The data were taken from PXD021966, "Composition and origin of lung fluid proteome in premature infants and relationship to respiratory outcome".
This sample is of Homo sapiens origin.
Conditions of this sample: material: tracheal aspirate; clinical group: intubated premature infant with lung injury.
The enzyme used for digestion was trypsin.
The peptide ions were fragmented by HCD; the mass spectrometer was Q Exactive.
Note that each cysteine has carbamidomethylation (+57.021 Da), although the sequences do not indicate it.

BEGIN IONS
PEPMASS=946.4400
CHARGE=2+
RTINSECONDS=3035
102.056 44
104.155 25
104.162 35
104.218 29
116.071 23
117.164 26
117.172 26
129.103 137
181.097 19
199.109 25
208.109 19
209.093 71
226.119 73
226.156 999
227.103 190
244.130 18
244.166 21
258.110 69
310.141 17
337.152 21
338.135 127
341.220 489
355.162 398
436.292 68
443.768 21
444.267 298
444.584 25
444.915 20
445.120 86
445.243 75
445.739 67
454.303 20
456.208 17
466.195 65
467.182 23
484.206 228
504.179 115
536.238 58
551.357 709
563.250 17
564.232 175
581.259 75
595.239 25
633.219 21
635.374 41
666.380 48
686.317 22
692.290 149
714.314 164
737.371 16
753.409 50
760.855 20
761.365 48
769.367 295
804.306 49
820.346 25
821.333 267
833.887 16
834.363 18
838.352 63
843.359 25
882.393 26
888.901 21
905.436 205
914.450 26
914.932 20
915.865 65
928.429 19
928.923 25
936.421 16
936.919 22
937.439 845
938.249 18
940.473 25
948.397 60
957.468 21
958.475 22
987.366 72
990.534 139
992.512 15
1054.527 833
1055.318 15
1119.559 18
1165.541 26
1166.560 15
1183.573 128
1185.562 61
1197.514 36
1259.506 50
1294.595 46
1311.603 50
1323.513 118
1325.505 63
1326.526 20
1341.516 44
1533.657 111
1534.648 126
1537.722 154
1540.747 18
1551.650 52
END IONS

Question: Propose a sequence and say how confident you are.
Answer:
1. QPEPEQEPGM[Oxidation]SDPLPKP - 90%
2. QPEPEQEP[Oxidation]GMSDPLPKP - 5%
Positional isomers that this scan does not fully resolve.

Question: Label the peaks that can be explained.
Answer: 102.06 = immonium E | 116.07 = y1 | 199.11 = int. PE-CO | 208.11 = b2-H2O | 209.09 = b2-NH3 | 226.12 = b2 | 226.16 = y2-H2O | 227.10 = int. PE | 244.17 = y2 | 258.11 = int. EQ | 337.15 = b3-H2O | 338.14 = b3-NH3 | 341.22 = y3 | 355.16 = b3 | 436.29 = y4-H2O | 454.30 = y4 | 484.21 = int. EPEQ | 504.18 = int. PGM[Oxidation]SD | 551.36 = y5 | 563.25 = b5-H2O | 564.23 = b5-NH3 | 581.26 = b5 | 666.38 = y6 | 692.29 = b6-NH3 | 737.37 = y14-CH4SO++ | 753.41 = y7 | 760.86 = y14-NH3++ | 769.37 = y14++ | 820.35 = b7-H2O | 821.33 = b7-NH3 | 833.89 = y15++ | 838.35 = b7 | 888.90 = b16++ | 937.44 = precursor-H2O++ | 957.47 = y9 | 958.48 = y9 13C | 1054.53 = y10 | 1165.54 = y11-H2O | 1166.56 = y11-NH3 | 1183.57 = y11 | 1294.60 = y12-NH3 | 1311.60 = y12 | 1323.51 = b12-H2O | 1341.52 = b12 | 1533.66 = b14-H2O | 1534.65 = b14-NH3 | 1537.72 = y14 | 1551.65 = b14

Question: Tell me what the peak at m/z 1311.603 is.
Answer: At m/z 1311.603: y12, corresponding to the last 12 residues (QEPGMSDPLPKP), charge 1+.

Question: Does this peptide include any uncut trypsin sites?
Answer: None were missed.

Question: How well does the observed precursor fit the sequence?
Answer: Theoretical m/z 946.4407; mass error -0.8 ppm.

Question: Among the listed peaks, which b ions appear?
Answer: b2, b3, b5, b7, b12, b14 and b16.